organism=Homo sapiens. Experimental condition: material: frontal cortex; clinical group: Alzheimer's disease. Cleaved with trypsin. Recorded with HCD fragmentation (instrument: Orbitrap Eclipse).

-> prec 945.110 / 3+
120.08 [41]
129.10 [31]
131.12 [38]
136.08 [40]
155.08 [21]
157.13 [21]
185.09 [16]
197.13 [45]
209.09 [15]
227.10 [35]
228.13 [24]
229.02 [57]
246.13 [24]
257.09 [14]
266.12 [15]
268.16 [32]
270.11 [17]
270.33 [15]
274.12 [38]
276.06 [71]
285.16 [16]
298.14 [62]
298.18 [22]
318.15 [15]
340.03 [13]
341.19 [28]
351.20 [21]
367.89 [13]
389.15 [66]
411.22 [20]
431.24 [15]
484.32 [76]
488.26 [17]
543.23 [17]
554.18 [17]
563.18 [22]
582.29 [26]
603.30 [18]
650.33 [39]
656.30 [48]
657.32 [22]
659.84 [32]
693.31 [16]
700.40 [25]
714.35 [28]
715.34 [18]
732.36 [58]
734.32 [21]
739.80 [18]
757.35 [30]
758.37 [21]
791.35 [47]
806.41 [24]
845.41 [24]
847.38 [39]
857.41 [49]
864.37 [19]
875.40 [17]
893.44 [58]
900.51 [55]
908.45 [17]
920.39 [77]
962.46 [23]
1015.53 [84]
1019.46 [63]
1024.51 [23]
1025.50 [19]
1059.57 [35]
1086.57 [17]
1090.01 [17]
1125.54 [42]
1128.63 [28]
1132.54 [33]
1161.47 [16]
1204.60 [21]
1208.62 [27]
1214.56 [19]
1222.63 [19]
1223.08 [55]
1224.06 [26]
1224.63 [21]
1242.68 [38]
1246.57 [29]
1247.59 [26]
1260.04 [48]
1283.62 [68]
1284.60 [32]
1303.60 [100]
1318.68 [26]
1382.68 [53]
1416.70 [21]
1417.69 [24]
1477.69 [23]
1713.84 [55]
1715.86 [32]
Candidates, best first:
1. IC[Carbamidomethyl]DPGLTSFEPEALGNLVEGMDFH[Carbamidomethyl]K: leaning, 70%
Neutral mass: 2832.308 Da
Peak identities:
1303.60,y11
920.39,y7
389.15,b3
1019.46,y8
298.14,int PEA
1713.84,y15
1223.08,y22^2
857.41,y15^2
656.30,b6
791.35,y6
120.08,immonium F
274.12,b2
1132.54,y9
268.16,int PGL
129.10,y1-18
757.35,b7
1246.57,y10
341.19,y2
246.13,a2
1416.70,y12
734.32,y5
411.22,int PEAL
1214.56,y22-17^2
543.23,b5
488.26,y3
270.11,int DPG
285.16,int LGN